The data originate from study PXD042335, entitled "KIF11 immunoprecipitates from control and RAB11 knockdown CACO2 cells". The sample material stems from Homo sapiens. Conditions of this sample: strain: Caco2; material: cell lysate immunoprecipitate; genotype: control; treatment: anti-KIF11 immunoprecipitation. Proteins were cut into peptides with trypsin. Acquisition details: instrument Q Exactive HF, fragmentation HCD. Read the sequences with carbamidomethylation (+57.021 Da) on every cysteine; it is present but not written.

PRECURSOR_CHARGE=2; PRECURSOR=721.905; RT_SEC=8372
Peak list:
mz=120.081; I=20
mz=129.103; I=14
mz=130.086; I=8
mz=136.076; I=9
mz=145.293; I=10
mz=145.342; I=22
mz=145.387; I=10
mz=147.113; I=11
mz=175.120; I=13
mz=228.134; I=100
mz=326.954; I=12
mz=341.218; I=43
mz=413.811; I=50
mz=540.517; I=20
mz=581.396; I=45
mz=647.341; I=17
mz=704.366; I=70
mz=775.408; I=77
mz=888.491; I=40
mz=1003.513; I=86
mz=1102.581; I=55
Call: LNLVDLAGSERQK
Certainty: firm
Formula: C61H107N19O21
Intensity explained: 71%
Cleavages seen: 8 of 12
Protein match: Kinesin-like protein KIF15 (KIF15, Q9NS87)
Organism: Homo sapiens
Cleavage: one end was not made by the enzyme
Residues the ladder does not order: L1-N2, S9-Q12
Peak identities: y1-18 = 129.103; y1-17 = 130.086; y1 = 147.113; b2 = 228.134; b3 = 341.218; y5 = 647.341; y6 = 704.366; y7 = 775.408; y8 = 888.491; y9 = 1003.513; y10 = 1102.581